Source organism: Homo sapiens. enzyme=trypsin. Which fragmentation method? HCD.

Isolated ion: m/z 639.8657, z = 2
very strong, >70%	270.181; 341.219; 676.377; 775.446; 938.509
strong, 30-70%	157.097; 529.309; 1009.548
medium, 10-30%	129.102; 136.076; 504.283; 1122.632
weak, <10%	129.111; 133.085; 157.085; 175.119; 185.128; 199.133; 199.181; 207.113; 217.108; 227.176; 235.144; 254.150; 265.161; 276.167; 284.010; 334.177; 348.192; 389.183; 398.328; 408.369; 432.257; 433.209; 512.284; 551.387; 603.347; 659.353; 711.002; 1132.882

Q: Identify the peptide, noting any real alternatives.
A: [+43.0058]-ILAYVFPGVTR [0.99]

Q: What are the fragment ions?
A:
270.181  b2
341.219  b3
938.509  y8
676.377  y6
775.446  y7
157.097  b1
529.309  y5
1009.548  y9
129.102  a1
504.283  b4
136.076  Y immonium
1122.632  y10
512.284  y5-NH3
175.119  y1
603.347  b5
659.353  y6-NH3
348.192  internal LAY
254.150  internal PGV
276.167  y2
185.128  internal LA
334.177  internal AYV
432.257  y4
265.161  y5^2